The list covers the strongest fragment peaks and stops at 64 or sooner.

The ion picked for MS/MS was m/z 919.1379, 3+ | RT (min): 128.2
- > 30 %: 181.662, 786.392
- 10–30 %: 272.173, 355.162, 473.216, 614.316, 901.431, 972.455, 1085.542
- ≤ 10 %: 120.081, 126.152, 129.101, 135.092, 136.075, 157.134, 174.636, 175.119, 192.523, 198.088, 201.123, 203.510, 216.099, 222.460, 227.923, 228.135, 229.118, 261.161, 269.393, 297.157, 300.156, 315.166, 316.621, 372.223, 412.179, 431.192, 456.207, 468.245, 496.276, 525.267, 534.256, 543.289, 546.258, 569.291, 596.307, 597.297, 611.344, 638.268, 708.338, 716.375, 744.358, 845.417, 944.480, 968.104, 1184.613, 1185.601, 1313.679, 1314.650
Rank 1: NTVDLAITPEQLFEVLADPQAW[Dioxidation]PR
Confidence: toss-up, 40%
Runners-up: none of these [toss-up, 60%]
Matched peaks:
imm(F): 120.081
y1: 175.119
b2-18: 198.088
internal-TV: 201.123
b2: 216.099
internal-DL: 229.118
internal-LF: 261.161
y2: 272.173
b3-18: 297.157
internal-DLA: 300.156
b3: 315.166
internal-PEQ: 355.162
internal-TPEQ: 456.207
internal-PEQL: 468.245
y3-17: 473.216
b5-18: 525.267
b6-18: 596.307
b6: 614.316
internal-PEQLFE: 744.358
y6: 786.392
y8: 972.455
y9: 1085.542
y10: 1184.613

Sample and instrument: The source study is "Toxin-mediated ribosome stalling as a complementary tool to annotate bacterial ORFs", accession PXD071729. Sample from Mycobacterium tuberculosis H37Rv. The proteins underwent trypsin digestion. The mass spectrometer used for acquisition was Orbitrap Eclipse.